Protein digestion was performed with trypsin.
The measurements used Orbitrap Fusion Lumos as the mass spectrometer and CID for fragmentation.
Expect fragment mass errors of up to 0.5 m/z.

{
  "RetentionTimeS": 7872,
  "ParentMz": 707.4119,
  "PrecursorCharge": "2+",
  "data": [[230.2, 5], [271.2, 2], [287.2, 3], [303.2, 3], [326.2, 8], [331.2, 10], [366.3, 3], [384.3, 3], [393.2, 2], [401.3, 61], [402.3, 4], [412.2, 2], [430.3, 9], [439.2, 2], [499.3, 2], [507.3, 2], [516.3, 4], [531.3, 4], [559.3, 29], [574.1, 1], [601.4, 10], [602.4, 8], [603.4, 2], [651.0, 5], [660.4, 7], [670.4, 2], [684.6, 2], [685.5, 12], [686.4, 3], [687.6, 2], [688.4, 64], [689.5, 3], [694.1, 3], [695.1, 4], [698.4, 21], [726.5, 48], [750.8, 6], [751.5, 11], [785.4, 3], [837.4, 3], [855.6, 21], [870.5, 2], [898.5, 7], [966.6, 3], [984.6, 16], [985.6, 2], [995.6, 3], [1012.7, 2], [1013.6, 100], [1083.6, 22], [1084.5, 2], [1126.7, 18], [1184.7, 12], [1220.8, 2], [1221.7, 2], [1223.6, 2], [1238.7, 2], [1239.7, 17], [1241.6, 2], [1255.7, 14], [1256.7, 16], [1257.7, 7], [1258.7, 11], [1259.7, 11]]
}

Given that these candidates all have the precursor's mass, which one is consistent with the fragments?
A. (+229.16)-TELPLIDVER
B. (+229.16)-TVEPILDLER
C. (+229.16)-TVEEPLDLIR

(+229.16)-TVEEPLDLIR, choice C. The counts of b and y ions that match are 4 for A, 7 for B and 15 for C.

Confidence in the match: high
Marked peaks:
401.3 → y3
516.3 → y4
726.5 → y6
855.6 → y7
984.6 → y8
1083.6 → y9
331.2 → b1
430.3 → b2
559.3 → b3
688.4 → b4
785.4 → b5
898.5 → b6
1013.6 → b7
1126.7 → b8
1239.7 → b9
271.2 → y2-17
384.3 → y3-17
499.3 → y4-17
837.4 → y7-18
966.6 → y8-18
670.4 → b4-18
995.6 → b7-18
1221.7 → b9-18
303.2 → a1
531.3 → a3
660.4 → a4
698.4 → parent-18^2
689.5 → b4+i
1084.5 → y9+i